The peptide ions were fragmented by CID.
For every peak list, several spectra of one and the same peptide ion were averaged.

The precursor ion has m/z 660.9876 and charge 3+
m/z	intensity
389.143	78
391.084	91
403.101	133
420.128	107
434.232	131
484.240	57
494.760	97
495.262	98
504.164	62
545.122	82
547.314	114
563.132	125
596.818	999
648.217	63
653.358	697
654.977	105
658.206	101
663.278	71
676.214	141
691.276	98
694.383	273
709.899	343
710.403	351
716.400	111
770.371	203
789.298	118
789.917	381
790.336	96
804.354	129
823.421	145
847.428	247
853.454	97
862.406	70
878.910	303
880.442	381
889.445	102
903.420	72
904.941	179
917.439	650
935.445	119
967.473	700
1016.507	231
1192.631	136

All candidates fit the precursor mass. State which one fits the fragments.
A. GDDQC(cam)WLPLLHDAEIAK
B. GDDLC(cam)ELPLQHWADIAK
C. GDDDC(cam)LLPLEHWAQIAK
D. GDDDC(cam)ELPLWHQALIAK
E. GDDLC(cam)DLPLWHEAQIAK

Pick C, GDDDC(cam)LLPLEHWAQIAK.

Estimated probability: 0.99
Explained peaks:
internal-DC(cam)L: 389.14
internal-DDC(cam): 391.08
b4: 403.10
internal-DDC(cam)L: 504.16
b5-H2O: 545.12
b5: 563.13
y10++: 596.82
a6: 648.22
y11++: 653.36
prec-H2O+++: 654.98
b6-H2O: 658.21
b6: 676.21
y12++: 709.90
y12++ iso1: 710.40
y6: 716.40
b7: 789.30
y13++: 789.92
y14++: 847.43
y7: 853.45
y15++: 904.94
y10: 1192.63